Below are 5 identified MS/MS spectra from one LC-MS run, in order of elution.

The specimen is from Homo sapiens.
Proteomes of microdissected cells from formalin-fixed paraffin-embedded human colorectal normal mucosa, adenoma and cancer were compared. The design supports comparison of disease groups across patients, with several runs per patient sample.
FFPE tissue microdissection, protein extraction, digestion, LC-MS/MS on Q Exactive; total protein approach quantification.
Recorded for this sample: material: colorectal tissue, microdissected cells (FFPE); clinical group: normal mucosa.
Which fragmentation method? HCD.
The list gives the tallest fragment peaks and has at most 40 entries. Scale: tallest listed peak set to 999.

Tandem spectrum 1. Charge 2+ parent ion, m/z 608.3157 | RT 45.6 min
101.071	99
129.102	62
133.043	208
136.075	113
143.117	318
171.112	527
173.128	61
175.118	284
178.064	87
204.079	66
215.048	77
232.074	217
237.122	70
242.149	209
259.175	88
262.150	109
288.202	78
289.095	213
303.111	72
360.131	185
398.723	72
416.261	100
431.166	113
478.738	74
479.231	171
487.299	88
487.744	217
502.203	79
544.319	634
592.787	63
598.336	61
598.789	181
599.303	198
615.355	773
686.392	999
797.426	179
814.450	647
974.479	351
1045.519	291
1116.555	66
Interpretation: VAAC[Carbamidomethyl]QAAGAQLR
Posterior probability: 99%
Modified residues: carbamidomethylation on C4
Share of listed intensity explained: 86%
Measured neutral mass: 1214.617 Da
Interpreted peaks: 686.392 y(7), 615.355 y(6), 814.450 y(8), 544.319 y(5), 171.112 b(2), 974.479 y(9), 143.117 a(2), 1045.519 y(10), 175.118 y(1), 487.744 y(9)++, 232.074 internal-AC[Carbamidomethyl], 289.095 internal-C[Carbamidomethyl]Q, 242.149 b(3), 133.043 immonium C(cam), 599.303 p-H2O++, 360.131 internal-AC[Carbamidomethyl]Q, 797.426 y(8)-NH3, 479.231 y(9)-NH3++, 431.166 internal-AAC[Carbamidomethyl]Q, 416.261 y(3), 101.071 immonium Q, 487.299 y(4), 288.202 y(2), 303.111 internal-AAC[Carbamidomethyl], 1116.555 y(11), 204.079 internal-AC[Carbamidomethyl]-CO

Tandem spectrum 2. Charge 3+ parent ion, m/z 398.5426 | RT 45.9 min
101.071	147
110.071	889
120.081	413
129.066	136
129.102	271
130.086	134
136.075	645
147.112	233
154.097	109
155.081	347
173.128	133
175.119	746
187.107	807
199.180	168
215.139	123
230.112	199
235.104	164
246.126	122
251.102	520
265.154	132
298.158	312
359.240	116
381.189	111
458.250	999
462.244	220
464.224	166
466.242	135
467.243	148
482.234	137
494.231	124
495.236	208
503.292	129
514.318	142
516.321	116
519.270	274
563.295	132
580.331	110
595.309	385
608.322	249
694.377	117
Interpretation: QAAGATVHPWR
Posterior probability: 99%
Modified residues: none
Share of listed intensity explained: 40%
Measured neutral mass: 1192.606 Da
Interpreted peaks: 458.250 y(3), 110.071 immonium H, 175.119 y(1), 595.309 y(4), 298.158 y(4)++, 462.244 y(8)++, 230.112 internal-GAT, 101.071 a(1), 482.234 b(6)-H2O, 694.377 y(5), 381.189 b(5)-H2O

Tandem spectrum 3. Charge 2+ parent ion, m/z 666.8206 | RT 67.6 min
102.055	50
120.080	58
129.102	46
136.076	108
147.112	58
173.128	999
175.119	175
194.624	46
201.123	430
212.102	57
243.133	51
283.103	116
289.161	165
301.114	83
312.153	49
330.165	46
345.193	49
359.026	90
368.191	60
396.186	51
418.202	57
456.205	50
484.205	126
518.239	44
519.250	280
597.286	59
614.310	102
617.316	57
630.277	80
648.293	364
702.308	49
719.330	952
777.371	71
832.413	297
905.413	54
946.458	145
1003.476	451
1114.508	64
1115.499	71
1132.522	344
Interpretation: SLEGNLAETENR
Posterior probability: 99%
Modified residues: none
Share of listed intensity explained: 86%
Measured neutral mass: 1331.627 Da
Interpreted peaks: 173.128 a(2), 719.330 y(6), 1003.476 y(9), 201.123 b(2), 648.293 y(5), 1132.522 y(10), 832.413 y(7), 519.250 y(4), 175.119 y(1), 289.161 y(2), 946.458 y(8), 484.205 b(5)-NH3, 283.103 internal-EGN-H2O, 614.310 b(6), 301.114 internal-EGN, 630.277 y(5)-H2O, 1115.499 y(10)-NH3, 1114.508 y(10)-H2O, 597.286 b(6)-NH3, 418.202 y(3), 243.133 internal-LE, 102.055 immonium E, 702.308 y(6)-NH3, 312.153 b(3)-H2O, 330.165 b(3)

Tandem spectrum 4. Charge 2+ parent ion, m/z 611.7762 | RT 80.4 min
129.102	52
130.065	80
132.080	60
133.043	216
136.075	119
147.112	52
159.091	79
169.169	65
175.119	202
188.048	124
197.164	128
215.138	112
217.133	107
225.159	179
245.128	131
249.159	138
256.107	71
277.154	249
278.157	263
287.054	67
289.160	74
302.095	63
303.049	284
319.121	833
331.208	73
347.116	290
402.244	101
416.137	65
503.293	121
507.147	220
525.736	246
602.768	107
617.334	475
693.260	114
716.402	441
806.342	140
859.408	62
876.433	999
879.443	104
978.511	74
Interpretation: C[Carbamidomethyl]WC[Carbamidomethyl]VNTAGVR
Posterior probability: 99%
Modified residues: carbamidomethylation on C1 and carbamidomethylation on C3
Share of listed intensity explained: 57%
Measured neutral mass: 1221.538 Da
Interpreted peaks: 876.433 y(8), 319.121 a(2), 617.334 y(6), 716.402 y(7), 347.116 b(2), 507.147 b(3), 133.043 a(1), 175.119 y(1), 503.293 y(5), 602.768 p-H2O++, 402.244 y(4), 159.091 immonium W, 331.208 y(3), 859.408 y(8)-NH3

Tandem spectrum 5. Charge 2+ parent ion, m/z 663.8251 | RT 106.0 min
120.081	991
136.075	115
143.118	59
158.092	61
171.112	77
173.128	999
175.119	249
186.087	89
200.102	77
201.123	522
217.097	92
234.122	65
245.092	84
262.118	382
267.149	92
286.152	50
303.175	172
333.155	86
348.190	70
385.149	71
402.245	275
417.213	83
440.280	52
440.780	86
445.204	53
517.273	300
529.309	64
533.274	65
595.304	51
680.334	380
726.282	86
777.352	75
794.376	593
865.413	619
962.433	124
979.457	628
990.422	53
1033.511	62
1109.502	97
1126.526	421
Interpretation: SLFNANYDVQR
Posterior probability: 99%
Modified residues: none
Share of listed intensity explained: 87%
Measured neutral mass: 1325.636 Da
Interpreted peaks: 173.128 a(2), 120.081 immonium F, 979.457 y(8), 865.413 y(7), 794.376 y(6), 201.123 b(2), 1126.526 y(9), 262.118 internal-FN, 680.334 y(5), 517.273 y(4), 402.245 y(3), 175.119 y(1), 303.175 y(2), 962.433 y(8)-NH3, 136.075 immonium Y, 1109.502 y(9)-NH3, 186.087 internal-NA, 333.155 internal-FNA, 777.352 y(6)-NH3, 348.190 b(3), 533.274 b(5), 234.122 internal-FN-CO, 158.092 y(1)-NH3, 445.204 b(4)-NH3, 286.152 y(2)-NH3